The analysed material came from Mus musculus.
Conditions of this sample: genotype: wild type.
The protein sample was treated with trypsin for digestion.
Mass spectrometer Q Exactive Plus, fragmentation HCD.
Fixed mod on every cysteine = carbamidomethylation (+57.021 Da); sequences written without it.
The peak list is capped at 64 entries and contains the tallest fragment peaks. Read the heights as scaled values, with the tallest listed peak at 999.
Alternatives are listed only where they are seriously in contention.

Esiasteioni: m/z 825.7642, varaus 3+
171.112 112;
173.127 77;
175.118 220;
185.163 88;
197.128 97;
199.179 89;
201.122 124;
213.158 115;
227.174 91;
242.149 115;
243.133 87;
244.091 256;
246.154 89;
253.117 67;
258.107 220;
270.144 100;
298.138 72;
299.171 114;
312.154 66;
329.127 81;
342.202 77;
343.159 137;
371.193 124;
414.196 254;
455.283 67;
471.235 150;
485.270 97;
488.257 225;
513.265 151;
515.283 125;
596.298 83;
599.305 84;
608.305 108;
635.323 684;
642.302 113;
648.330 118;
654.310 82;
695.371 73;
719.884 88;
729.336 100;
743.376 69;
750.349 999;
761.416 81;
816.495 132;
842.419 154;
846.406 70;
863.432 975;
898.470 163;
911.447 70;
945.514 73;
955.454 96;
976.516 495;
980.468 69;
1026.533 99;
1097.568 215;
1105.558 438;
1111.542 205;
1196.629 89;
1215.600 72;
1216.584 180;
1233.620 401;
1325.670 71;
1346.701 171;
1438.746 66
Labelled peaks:
mz,ion
175.118,y1
246.154,y2
488.257,y4
635.323,y5
750.349,y6
863.432,y7
976.516,y8
1105.558,y9
1233.620,y10
1346.701,y11
171.112,b2
299.171,b3
414.196,b4
513.265,b5
642.302,b6
729.336,b7
842.419,b8
846.406,y7-17
1215.600,y10-18
1216.584,y10-17
608.305,y10-18^2
911.447,b9-18
485.270,a5
173.127,int SL-28
199.179,int LI-28
201.122,int SL
227.174,int LI
242.149,int IQ
243.133,int EI
244.091,int QD
258.107,int QE
342.202,int ILD
343.159,int VQD
371.193,int IQE
Hits: {"AVQDVESLSSLIQEILDFNQAR": "near certain, 99%"}
Modifications: none; Mass error: +2.2 ppm; Protein: E3 ubiquitin-protein ligase RNF14 (Rnf14, Q9JI90); Precursor neutral mass: 2474.271 Da; Order taken from the database: A1-V2, S9-L11, N19-Q20